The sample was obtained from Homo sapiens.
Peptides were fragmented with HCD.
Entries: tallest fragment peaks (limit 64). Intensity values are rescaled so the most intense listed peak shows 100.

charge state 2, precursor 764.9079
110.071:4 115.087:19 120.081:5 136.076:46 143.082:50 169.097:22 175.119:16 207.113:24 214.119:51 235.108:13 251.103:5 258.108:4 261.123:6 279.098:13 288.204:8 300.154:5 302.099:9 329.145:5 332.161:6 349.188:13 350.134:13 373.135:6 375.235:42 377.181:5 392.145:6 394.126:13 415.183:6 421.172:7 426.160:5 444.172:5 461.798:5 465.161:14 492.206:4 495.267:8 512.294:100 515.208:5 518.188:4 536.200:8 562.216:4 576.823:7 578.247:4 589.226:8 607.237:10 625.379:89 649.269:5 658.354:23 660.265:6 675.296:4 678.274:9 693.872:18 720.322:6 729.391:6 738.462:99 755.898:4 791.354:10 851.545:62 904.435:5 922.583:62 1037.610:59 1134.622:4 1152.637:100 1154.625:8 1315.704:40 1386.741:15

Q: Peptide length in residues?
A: 14 residues.

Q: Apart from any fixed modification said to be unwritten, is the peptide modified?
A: Nope.

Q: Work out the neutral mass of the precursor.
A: Applying (m/z − 1.00728) × 2 yields 1527.801 Da.

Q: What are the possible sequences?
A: AAAYDDALLIHSLR
Reliability: 99%
Not ruled out: n/a

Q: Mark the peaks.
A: 110.071: Imm-H; 115.087: a(2); 136.076: Imm-Y; 143.082: b(2); 175.119: y(1); 207.113: int. AY-CO; 214.119: b(3); 235.108: int. AY; 251.103: int. YD-CO; 279.098: int. YD; 288.204: y(2); 300.154: int. DAL; 302.099: int. DDA; 349.188: a(4); 350.134: int. AYD; 375.235: y(3); 377.181: b(4); 394.126: int. YDD; 415.183: int. DDAL; 421.172: int. AAYD; 461.798: y(8)++; 465.161: int. AYDD; 492.206: b(5); 495.267: y(4)-NH3; 512.294: y(4); 576.823: y(10)++; 589.226: b(6)-H2O; 607.237: b(6); 625.379: y(5); 658.354: y(11)++; 660.265: b(7)-H2O; 678.274: b(7); 693.872: y(12)++; 729.391: y(13)++; 738.462: y(6); 755.898: precursor-H2O++; 791.354: b(8); 851.545: y(7); 904.435: b(9); 922.583: y(8); 1037.610: y(9); 1134.622: y(10)-H2O; 1152.637: y(10); 1315.704: y(11); 1386.741: y(12)